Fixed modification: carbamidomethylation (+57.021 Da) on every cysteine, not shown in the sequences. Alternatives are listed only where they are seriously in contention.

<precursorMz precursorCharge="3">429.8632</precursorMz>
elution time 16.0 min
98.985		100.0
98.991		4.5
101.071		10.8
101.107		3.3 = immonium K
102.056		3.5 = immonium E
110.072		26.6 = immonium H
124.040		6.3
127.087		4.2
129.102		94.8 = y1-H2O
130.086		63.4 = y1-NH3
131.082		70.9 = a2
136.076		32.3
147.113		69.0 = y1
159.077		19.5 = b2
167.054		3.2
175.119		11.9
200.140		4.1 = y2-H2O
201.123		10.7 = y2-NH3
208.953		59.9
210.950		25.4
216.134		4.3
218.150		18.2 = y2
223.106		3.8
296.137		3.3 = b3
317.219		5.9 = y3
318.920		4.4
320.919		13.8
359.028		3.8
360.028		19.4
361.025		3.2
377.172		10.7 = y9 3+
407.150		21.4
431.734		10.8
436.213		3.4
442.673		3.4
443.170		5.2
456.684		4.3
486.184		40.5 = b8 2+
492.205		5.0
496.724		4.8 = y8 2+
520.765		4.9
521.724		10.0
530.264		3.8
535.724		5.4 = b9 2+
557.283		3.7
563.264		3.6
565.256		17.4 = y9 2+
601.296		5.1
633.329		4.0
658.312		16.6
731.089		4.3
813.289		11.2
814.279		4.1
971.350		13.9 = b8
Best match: SAHRDCEDVAK
Est. probability: 99%
Modified residues: only the fixed ones | Monoisotopic mass: 1286.5673 Da | Precursor mass error: +0.3 ppm | Explained intensity: 53% | Bond coverage: 5 of 10 | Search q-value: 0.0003 | Species: Homo sapiens

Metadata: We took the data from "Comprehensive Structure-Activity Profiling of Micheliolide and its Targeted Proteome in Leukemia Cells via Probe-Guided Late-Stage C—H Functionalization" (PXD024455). The material is from Homo sapiens. Sample conditions: strain: M9-ENL1; material: cell lysate; extract: neutravidin pull-down with biotinylated micheliolide probe. Digestion of the proteins employed trypsin. Recorded with HCD fragmentation (instrument: Q Exactive Plus).